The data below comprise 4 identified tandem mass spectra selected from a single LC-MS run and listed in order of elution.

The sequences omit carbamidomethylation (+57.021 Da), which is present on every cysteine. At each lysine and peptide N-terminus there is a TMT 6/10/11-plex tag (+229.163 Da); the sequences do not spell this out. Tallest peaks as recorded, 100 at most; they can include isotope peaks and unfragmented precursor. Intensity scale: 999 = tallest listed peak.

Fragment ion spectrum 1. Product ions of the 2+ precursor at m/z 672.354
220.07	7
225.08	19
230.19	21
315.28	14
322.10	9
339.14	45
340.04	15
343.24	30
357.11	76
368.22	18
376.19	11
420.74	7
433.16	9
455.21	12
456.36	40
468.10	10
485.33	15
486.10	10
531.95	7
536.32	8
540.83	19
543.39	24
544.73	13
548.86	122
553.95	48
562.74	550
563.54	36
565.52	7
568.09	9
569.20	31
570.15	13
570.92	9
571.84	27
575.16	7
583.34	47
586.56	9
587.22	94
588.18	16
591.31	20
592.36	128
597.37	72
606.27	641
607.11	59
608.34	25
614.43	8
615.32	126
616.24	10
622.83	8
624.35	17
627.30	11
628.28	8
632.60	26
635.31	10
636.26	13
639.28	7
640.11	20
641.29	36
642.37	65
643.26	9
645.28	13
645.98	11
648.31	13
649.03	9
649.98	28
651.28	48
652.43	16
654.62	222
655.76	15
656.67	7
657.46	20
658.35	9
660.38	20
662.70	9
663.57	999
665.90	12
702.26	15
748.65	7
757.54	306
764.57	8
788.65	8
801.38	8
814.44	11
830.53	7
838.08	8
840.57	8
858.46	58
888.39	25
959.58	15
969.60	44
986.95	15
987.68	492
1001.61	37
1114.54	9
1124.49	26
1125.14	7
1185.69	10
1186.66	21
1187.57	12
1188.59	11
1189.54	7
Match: LISVDTEHSN
Conf.: 99%
Alternative assignments: none
Marked peaks:
357.11 y3
587.22 y5
888.39 y8
1001.61 y9
343.24 b1
456.36 b2
543.39 b3
642.37 b4
757.54 b5
858.46 b6
987.68 b7
1124.49 b8
562.74 b8++
606.27 b9++
339.14 y3-H2O
569.20 y5-H2O
969.60 b7-H2O
663.57 p-H2O++
570.15 y5-H2O iso1
588.18 y5 iso1
643.26 b4 iso1

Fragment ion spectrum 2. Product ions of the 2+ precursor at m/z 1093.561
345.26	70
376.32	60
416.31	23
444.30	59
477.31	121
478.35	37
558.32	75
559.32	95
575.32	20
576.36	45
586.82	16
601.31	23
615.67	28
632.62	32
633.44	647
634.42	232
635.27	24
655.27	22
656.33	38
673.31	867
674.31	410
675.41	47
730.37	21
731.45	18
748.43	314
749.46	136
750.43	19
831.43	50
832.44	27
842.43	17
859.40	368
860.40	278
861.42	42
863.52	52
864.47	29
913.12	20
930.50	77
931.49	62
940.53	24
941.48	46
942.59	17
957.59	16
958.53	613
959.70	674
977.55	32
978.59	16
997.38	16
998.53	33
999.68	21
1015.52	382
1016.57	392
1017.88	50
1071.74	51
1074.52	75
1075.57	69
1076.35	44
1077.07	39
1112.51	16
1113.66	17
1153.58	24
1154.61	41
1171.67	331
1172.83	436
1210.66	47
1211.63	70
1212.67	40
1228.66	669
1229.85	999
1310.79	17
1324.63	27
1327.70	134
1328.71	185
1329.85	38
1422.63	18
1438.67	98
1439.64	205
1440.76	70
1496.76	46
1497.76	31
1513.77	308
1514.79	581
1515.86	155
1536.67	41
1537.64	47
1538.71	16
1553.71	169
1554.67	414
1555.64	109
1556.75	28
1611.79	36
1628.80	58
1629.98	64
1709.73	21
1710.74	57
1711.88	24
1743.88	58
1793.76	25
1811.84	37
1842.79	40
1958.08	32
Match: DVNDWVGPPNDN[+0.9840]GVTK
Conf.: 99%
Alternative assignments: none
Marked peaks:
376.32 y1
477.31 y2
576.36 y3
633.44 y4
748.43 y5
863.52 y6
977.55 y7
1074.52 y8
1171.67 y9
1228.66 y10
1327.70 y11
1513.77 y12
1628.80 y13
345.26 b1
444.30 b2
558.32 b3
673.31 b4
859.40 b5
958.53 b6
1015.52 b7
1112.51 b8
1438.67 b11
1553.71 b12
1709.73 b14
559.32 y3-NH3
730.37 y5-H2O
1153.58 y9-H2O
1154.61 y9-NH3
1210.66 y10-H2O
1211.63 y10-NH3
1496.76 y12-NH3
1611.79 y13-NH3
656.33 b4-NH3
842.43 b5-NH3
940.53 b6-H2O
941.48 b6-NH3
998.53 b7-NH3
1536.67 b12-NH3
1793.76 b15-NH3
416.31 a2
831.43 a5
930.50 a6
478.35 y2 iso1
634.42 y4 iso1
674.31 b4 iso1
749.46 y5 iso1
864.47 y6 iso1
942.59 b6-NH3 iso1
978.59 y7 iso1
999.68 b7-NH3 iso1
1212.67 y10-NH3 iso1
1497.76 y12-NH3 iso1
1537.64 b12-NH3 iso1
1629.98 y13 iso1

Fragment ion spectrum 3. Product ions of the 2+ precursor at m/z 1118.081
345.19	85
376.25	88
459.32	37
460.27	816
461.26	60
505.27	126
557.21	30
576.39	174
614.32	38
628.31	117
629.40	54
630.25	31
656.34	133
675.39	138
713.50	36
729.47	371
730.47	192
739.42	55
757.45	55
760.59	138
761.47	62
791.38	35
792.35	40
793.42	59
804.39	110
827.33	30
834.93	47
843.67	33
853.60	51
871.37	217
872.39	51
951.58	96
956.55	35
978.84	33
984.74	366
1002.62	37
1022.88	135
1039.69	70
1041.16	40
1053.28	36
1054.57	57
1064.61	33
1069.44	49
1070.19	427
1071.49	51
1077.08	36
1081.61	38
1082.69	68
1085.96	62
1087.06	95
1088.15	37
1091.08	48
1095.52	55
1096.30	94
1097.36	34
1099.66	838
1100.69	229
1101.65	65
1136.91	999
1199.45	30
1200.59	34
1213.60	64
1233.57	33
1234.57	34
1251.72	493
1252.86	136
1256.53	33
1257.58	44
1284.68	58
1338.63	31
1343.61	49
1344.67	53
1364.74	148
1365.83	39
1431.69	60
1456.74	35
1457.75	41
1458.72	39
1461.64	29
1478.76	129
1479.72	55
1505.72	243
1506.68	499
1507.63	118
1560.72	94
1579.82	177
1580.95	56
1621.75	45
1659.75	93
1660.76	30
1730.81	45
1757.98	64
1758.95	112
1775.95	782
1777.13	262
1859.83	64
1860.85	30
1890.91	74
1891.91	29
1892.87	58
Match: DDPVTNLN[+0.9840]NAFEVAEK
Conf.: 99%
Alternative assignments: none
Marked peaks:
376.25 y1
505.27 y2
576.39 y3
675.39 y4
804.39 y5
951.58 y6
1251.72 y9
1364.74 y10
1478.76 y11
1579.82 y12
1775.95 y14
1890.91 y15
345.19 b1
460.27 b2
557.21 b3
656.34 b4
757.45 b5
871.37 b6
1099.66 b8
1213.60 b9
1284.68 b10
1431.69 b11
1560.72 b12
1659.75 b13
1730.81 b14
1859.83 b15
1233.57 y9-H2O
1234.57 y9-NH3
1757.98 y14-H2O
1758.95 y14-NH3
739.42 b5-H2O
1081.61 b8-H2O
628.31 a4
729.47 a5
956.55 a7
461.26 b2 iso1
872.39 b6 iso1
1100.69 b8 iso1
1252.86 y9 iso1
1365.83 y10 iso1
1479.72 y11 iso1
1580.95 y12 iso1
1660.76 b13 iso1
1777.13 y14 iso1
1860.85 b15 iso1
1891.91 y15 iso1

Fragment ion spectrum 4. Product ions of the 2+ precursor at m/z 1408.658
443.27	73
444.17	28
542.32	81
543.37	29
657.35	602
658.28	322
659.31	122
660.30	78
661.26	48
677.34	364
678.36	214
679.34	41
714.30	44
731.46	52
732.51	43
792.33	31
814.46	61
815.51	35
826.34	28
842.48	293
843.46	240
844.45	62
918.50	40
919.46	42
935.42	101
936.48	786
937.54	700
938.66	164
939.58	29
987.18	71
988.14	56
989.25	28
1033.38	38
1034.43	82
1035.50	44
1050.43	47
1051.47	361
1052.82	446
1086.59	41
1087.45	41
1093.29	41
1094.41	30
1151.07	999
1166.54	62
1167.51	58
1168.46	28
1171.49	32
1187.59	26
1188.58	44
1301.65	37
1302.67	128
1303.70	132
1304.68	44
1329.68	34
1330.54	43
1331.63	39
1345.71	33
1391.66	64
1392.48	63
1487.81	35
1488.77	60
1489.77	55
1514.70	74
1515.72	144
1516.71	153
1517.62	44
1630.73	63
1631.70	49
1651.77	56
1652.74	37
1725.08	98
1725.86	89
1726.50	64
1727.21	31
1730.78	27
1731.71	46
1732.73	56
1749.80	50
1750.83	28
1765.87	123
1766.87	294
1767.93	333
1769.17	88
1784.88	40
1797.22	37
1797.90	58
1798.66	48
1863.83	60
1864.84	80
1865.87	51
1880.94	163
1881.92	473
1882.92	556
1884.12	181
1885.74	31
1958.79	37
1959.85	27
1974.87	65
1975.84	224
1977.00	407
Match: NVVDGQPFTNWYDN[+0.9840]GSN[+0.9840]QVAFGR
Conf.: 90%
Alternative assignments: NVVDGQPFTNWYDN[+0.9840]GSNQ[+0.9840]VAFGR (5%)
Same sequence; the site is what is uncertain.
Marked peaks (best match):
677.34 y6
792.33 y7
936.48 y9
1051.47 y10
1166.54 y11
1329.68 y12
1515.72 y13
1730.78 y15
1974.87 y17
443.27 b2
542.32 b3
657.35 b4
714.30 b5
842.48 b6
1086.59 b8
1301.65 b10
1487.81 b11
1765.87 b13
1880.94 b14
918.50 y9-H2O
919.46 y9-NH3
1034.43 y10-NH3
1863.83 b14-NH3
814.46 a6
444.17 b2 iso1
543.37 b3 iso1
658.28 b4 iso1
1035.50 y10-NH3 iso1
1516.71 y13 iso1
1864.84 b14-NH3 iso1

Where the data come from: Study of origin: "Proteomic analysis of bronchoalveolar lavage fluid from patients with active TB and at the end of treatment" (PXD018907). Species sampled: Homo sapiens. Exploratory study of the host proteome in bronchoalveolar lavage fluid supernatant from tuberculosis patients, comparing active pretreatment TB cases with clinically cured patients at the end of standard 6-month therapy (one of whom later relapsed). All ten patient samples were multiplexed in a single TMT 10-plex set and fractionated into 10 fractions before LC-MS. Experimental condition: material: bronchoalveolar lavage fluid supernatant; mixed groups: active TB pretreatment and end of treatment in one TMT set; extract: albumin and IgG depleted, C18 StageTip fractionated peptides; fraction: fraction 3. The sample was digested using trypsin. Recorded with CID fragmentation (instrument: Orbitrap Fusion Lumos). Low-resolution MS/MS; allow 0.5 m/z on fragment masses.